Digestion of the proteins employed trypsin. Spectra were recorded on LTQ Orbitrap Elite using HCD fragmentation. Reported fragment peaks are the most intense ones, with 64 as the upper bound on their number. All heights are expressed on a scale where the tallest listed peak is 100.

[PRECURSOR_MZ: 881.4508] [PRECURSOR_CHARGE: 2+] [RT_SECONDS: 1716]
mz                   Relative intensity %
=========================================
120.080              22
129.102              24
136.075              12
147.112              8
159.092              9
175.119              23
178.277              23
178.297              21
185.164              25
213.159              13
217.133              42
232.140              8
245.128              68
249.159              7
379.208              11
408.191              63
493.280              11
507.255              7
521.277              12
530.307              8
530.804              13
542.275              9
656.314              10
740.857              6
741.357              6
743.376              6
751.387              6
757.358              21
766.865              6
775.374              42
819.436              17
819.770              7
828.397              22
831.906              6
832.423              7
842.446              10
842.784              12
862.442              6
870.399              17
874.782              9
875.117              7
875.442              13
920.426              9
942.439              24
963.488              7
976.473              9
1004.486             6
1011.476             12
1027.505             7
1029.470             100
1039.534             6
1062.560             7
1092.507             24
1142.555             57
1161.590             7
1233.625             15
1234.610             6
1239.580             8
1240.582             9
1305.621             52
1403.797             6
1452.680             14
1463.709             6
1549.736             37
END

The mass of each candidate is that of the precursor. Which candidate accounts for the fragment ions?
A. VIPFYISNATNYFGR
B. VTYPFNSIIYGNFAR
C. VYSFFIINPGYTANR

A
Matches (b and y ions) = 16 for A, 2 for B and 2 for C.

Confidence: confident, 99%
Assigned peaks: 175.12 is y1 | 232.14 is y2 | 379.21 is y3 | 542.28 is y4 | 656.31 is y5 | 757.36 is y6 | 828.40 is y7 | 942.44 is y8 | 1029.47 is y9 | 1142.56 is y10 | 1305.62 is y11 | 1452.68 is y12 | 1549.74 is y13 | 775.37 is y13²⁺ | 831.91 is y14²⁺ | 213.16 is b2 | 766.87 is y13-NH3²⁺ | 185.16 is a2 | 217.13 is PF-CO internal | 245.13 is PF internal | 408.19 is PFY internal | 521.28 is IPFY internal | 120.08 is imm(F) | 136.08 is imm(Y)